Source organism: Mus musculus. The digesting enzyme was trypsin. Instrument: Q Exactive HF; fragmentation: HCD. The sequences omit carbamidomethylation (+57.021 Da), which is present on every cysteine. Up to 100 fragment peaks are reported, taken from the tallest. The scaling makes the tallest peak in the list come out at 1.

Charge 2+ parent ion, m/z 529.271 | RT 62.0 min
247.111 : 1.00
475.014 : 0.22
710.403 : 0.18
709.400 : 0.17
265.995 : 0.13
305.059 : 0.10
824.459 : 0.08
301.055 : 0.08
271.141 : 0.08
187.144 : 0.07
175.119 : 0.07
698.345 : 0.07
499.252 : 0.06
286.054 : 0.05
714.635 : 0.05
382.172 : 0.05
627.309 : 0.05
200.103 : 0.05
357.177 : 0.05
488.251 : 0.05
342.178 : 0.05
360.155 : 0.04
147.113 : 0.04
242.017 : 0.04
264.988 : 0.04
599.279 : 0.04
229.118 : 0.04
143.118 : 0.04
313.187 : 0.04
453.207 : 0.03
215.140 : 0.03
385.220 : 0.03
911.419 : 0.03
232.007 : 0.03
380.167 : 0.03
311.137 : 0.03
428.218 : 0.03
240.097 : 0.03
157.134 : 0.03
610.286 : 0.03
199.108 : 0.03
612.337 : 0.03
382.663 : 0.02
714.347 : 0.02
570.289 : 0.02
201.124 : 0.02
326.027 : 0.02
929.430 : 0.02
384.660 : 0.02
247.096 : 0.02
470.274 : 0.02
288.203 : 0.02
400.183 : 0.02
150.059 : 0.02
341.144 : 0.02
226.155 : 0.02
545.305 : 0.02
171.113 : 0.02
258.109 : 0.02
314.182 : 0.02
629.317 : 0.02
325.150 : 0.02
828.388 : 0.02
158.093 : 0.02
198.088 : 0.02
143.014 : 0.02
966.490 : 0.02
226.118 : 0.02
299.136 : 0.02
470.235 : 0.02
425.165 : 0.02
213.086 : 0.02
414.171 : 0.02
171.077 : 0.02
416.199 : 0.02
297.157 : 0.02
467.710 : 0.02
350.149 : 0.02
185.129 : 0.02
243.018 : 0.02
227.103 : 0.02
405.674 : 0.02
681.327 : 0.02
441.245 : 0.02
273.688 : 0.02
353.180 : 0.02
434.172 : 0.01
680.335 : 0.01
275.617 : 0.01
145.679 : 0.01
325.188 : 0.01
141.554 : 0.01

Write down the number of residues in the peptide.
Residues: 10.

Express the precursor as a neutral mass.
In daltons, 1056.527, from (m/z − 1.00728) × 2.

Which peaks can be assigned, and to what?
y2 247.11, internal QAA 271.14, b7 698.35, b5 499.25, b6 627.31, b3 357.18, internal AAQA 342.18, b2 229.12, internal QAI 313.19, b4 428.22, b6-NH3 610.29, a2 201.12, internal EQAA 400.18, y1 150.06, b7-NH3 681.33, b7-H2O 680.34

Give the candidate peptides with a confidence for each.
VEQAAQAIPM
Confidence: 99%
Next best: none close

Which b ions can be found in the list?
b2, b3, b4, b5, b6 and b7.